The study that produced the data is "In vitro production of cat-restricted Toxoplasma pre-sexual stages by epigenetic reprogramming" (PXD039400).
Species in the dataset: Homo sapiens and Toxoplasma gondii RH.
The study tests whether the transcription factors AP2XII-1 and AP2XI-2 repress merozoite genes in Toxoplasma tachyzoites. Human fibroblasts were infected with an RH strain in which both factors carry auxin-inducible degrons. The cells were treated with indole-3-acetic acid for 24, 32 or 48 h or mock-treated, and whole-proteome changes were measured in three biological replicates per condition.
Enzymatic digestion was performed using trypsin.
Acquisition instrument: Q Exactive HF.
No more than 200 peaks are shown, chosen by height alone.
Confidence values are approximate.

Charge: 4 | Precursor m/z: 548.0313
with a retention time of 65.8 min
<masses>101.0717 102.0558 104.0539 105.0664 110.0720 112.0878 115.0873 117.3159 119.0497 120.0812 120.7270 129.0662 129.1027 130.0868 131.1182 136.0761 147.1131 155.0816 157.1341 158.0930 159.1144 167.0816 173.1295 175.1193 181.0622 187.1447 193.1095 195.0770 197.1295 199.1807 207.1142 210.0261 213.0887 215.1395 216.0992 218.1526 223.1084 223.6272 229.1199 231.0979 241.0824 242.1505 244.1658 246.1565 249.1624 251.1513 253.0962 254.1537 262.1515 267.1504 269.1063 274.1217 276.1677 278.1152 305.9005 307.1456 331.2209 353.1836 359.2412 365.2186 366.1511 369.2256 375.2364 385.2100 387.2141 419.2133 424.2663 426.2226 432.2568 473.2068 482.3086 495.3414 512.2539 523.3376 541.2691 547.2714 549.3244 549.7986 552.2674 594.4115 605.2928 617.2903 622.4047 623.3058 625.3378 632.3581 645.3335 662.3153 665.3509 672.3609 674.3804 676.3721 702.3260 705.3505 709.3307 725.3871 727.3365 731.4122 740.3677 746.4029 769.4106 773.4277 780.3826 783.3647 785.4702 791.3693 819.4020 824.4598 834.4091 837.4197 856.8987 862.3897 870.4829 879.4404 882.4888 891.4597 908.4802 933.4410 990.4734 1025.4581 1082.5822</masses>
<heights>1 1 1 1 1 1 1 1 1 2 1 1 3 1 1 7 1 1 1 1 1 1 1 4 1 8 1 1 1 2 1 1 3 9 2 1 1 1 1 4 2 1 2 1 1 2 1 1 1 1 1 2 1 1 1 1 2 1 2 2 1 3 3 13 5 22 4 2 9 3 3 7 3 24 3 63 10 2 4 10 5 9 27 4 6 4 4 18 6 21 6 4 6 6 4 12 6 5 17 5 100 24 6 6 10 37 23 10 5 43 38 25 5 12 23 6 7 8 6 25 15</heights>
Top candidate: IILHMKEDQTEYLEDRR, confident
Theoretical neutral mass: 2188.0947 Da | Precursor error: +0.7 ppm | Protein: Heat shock protein 90 (BN1205_082150, A0A0F7V6Y1) | Taxon: Toxoplasma gondii | Order taken from the database: M5-K6, E7-D8, T10-E11, Y12-E14
Peak labels:
856.8987,y13²⁺
617.2903,y14³⁺
136.0761,immonium Y
727.3365,y11²⁺
605.2928,y9²⁺
834.4091,y6-NH3
175.1193,y1
541.2691,y8²⁺
199.1807,a2
331.2209,y2
426.2226,y6²⁺
246.1565,b6³⁺
110.0720,immonium H
158.0930,y1-NH3
102.0558,immonium E
223.6272,y3²⁺
112.0878,immonium R-NH3
101.0717,immonium Q
104.0539,immonium M
Probable second peptide in the scan: EEPDLM[Oxidation]FAK (2+), giving y1 147.1131, y3 365.2186, y4 512.2539, y5 625.3378, y6 740.3677, y7 837.4197